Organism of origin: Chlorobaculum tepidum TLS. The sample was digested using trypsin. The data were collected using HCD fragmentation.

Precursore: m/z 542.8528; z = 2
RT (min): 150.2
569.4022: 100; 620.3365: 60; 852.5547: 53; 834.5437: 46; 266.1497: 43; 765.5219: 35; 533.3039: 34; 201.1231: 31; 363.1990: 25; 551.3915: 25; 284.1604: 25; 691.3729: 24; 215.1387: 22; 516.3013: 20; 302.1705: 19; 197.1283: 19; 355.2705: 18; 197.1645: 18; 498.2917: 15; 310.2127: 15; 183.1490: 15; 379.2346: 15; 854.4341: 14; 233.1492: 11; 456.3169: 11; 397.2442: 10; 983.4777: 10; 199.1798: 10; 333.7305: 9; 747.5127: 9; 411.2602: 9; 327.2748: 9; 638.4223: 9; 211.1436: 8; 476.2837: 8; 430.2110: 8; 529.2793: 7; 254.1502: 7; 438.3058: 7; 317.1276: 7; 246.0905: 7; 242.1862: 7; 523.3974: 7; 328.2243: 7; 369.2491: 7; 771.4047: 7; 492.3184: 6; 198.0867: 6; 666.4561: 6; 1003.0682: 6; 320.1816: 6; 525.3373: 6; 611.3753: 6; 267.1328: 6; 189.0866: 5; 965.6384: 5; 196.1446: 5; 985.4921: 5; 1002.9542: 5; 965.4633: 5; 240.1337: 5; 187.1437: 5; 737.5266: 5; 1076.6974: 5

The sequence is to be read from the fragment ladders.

Charge 2+ and m/z 542.8528 put the neutral mass of the precursor at 1083.691 Da.

y ladder (C-terminus first), start = water + proton (19.018):
y2 233.1492: +214.1314 = possibly L/I + T (order not shown)
y3 320.1816: +87.0324 = S
y5 516.3013: +196.1197 = possibly P + V (order not shown)
From the final y ion to the full peptide (MH+): 568.40 = residues left unassigned

b ladder (N-terminus first), start = proton (1.007):
b2 242.1862: +241.1789 = possibly K + L/I (order not shown)
b3 355.2705: +113.0843 = L/I
b4 456.3169: +101.0464 = T
b5 569.4022: +113.0853 = L/I
b6 666.4561: +97.0539 = P
b7 765.5219: +99.0658 = V
b8 852.5547: +87.0328 = S
b9 965.6384: +113.0837 = L/I
The whole peptide (MH+ - H2O) lies 101.05 above the last b ion, matching T

What the steps support is <241.1789>LTLPVSLT; they leave the rest open. Any L could be I.

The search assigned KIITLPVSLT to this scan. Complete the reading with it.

241.1789: KI, 241.179 by calculation
Total: 1083.690 Da calculated, 1083.691 Da from the precursor.

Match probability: 0.99
Ions assigned:
y2 +LT 233.1492
y3 +S 320.1816
y5 +PV 516.3013
b2 +KI 242.1862
b3 +I 355.2705
b4 +T 456.3169
b5 +L 569.4022
b6 +P 666.4561
b6++ 333.7305
b7 +V 765.5219
b8 +S 852.5547
b9 +L 965.6384
y2-H2O 215.1387
y3-H2O 302.1705
y5-H2O 498.2917
y6-H2O 611.3753
b4-H2O 438.3058
b5-H2O 551.3915
b7-H2O 747.5127
b8-H2O 834.5437
a3 327.2748
a7 737.5266
int. LP-CO 183.1490
int. PV 197.1283
int. SL 201.1231
int. LP 211.1436
int. PVS-H2O 266.1497
int. PVS 284.1604
int. LPV 310.2127
int. IIT 328.2243
int. LPVS 397.2442
int. TLPV 411.2602